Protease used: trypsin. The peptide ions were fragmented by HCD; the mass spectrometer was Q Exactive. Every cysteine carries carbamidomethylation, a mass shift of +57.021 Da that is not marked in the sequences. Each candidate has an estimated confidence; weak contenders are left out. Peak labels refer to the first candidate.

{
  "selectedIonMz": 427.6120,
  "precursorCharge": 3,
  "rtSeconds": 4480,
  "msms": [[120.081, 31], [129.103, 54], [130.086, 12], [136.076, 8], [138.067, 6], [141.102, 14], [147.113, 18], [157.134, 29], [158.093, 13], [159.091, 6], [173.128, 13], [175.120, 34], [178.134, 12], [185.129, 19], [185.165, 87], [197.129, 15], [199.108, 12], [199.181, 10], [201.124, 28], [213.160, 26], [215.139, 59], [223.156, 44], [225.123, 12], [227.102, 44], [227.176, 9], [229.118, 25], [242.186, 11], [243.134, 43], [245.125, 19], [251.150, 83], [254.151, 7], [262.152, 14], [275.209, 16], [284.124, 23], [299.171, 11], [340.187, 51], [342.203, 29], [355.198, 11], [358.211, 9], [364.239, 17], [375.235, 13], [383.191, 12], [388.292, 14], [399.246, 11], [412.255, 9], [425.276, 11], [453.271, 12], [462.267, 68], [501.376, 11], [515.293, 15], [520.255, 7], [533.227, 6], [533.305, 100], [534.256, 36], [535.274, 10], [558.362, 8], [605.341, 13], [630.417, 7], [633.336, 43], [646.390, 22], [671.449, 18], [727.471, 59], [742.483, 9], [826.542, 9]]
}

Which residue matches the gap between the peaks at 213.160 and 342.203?
The gap equals 129.043 and corresponds to glutamate (E), which has a residue mass of 129.043.

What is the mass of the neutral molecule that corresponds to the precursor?
A neutral mass of 1279.814 Da follows from (m/z − 1.00728) × 3.

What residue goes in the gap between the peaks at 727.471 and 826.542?
The two peaks differ by 99.071; this matches valine (V), residue mass 99.068.

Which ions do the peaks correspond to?
147.113 y1
275.209 y2
388.292 y3
501.376 y4
630.417 y5
727.471 y6
364.239 y6++
826.542 y7
213.160 b2
342.203 b3
129.103 y1-H2O
130.086 y1-NH3
185.165 a2
340.187 int PEI
453.271 int PEII

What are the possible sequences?
LVELVPEIIKK
Estimated confidence: 99%
Alternatives: none

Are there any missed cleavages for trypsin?
Total missed: 1 (after K10).

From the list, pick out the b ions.
b2 and b3.

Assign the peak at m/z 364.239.
The ion at m/z 364.239 is y6++, corresponding to the last 6 residues (PEIIKK), charge 2+.